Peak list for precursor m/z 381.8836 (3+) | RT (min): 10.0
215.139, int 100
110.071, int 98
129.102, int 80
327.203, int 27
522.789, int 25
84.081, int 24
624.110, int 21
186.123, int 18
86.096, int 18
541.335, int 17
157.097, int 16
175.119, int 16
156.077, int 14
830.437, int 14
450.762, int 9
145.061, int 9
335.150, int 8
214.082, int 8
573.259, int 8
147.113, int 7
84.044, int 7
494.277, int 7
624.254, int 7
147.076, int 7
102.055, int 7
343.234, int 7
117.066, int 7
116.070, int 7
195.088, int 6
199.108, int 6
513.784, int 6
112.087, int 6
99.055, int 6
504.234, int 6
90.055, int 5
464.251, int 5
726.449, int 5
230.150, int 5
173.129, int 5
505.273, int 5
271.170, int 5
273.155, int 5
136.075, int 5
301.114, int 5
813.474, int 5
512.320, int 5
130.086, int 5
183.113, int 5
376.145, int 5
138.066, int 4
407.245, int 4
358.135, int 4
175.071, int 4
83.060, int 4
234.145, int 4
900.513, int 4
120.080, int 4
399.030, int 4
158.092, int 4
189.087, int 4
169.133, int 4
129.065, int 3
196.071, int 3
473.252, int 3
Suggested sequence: VGSSSGKPTKPV, probability 99%
Mods: none
Theoretical neutral mass: 1142.6295 Da
Mass error: -0.5 ppm
Explained intensity: 46%
From protein: Peptidyl-prolyl cis-trans isomerase CYP18-3 (CYP18-3, P34790)
Position in protein: 152-163
Observed mass: 1142.629 Da
Peaks accounted for:
215.139: y2
129.102: a2
327.203: int(KPT)
522.789: y11²⁺
84.081: immonium K-NH3
541.335: y5
157.097: b2
450.762: y9²⁺
494.277: y10²⁺
343.234: y3
513.784: b11²⁺
726.449: y7
505.273: b11-NH3²⁺
271.170: y5²⁺
273.155: int(SGK)
813.474: y8
407.245: y8²⁺
900.513: y9

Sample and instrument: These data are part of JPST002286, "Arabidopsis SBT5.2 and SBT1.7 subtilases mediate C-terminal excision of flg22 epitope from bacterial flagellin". The study sought Arabidopsis apoplastic proteases that cleave bacterial flagellin at the C-terminus of the flg22 epitope. Proteins secreted into submerged culture medium were separated by native two-dimensional electrophoresis, active gel pieces were found with a fluorescence-quenching substrate and identified by in-gel digestion proteomics. Flagellin digests made with medium from wild-type and subtilase mutant plants were compared, and the leaf apoplast proteome was compared with the submerged culture medium proteome. The peptides result from digestion with trypsin. Setup: Q Exactive, HCD.